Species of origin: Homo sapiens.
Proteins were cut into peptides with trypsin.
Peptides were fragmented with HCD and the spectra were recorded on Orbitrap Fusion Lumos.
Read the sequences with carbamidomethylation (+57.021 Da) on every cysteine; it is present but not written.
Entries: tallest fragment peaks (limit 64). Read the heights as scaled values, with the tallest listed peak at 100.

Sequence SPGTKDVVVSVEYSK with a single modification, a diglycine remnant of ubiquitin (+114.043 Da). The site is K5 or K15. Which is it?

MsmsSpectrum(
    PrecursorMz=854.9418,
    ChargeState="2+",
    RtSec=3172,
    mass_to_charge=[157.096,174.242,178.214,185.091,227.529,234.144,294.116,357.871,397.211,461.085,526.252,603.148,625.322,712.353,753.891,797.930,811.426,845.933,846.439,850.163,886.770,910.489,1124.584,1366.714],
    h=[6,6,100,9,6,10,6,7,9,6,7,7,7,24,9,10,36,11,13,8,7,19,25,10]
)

Judged by y6 at 712.353, y8 at 910.489 and y10 at 1124.584, the fit is to K5 and not to K15. Localized to K5: SPGTK[+114.0429]DVVVSVEYSK.

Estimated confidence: 99%
Peak assignments: a2 157.096; b2 185.091; y2 234.144; y3 397.211; y4 526.252; y5 625.322; y6 712.353; y13-H2O^2 753.891; y7 811.426; p-H2O^2 845.933; p-NH3^2 846.439; y8 910.489; y10 1124.584; y11 1366.714